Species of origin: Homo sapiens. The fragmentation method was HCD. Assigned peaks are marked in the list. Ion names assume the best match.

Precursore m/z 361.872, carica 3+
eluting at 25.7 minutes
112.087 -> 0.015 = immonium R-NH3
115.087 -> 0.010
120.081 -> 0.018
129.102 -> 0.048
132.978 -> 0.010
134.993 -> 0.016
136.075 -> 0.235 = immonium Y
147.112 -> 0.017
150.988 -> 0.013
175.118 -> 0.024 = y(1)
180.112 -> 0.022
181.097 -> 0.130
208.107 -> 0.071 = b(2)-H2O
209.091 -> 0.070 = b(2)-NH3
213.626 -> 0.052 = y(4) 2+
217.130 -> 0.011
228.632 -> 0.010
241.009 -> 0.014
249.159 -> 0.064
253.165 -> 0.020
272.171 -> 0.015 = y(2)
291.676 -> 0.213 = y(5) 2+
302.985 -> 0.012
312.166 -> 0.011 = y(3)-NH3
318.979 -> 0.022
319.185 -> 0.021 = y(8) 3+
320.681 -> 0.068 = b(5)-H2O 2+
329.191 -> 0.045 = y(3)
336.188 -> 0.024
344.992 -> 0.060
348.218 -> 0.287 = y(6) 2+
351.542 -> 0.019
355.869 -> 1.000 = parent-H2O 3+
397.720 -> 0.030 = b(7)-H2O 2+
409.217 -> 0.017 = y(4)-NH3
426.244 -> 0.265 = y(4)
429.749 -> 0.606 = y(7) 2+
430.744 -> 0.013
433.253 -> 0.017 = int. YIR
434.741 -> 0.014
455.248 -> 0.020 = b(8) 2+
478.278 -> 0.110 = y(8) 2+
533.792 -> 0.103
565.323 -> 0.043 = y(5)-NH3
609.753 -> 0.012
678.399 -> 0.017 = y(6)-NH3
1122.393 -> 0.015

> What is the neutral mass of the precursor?
The m/z less the proton mass (1.00728), all multiplied by 3, is 1082.594 Da.

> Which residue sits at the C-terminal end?
R, arginine.

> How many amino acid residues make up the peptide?
The peptide is 9 residues long.

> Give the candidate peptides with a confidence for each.
QPYIRPGPR 0.99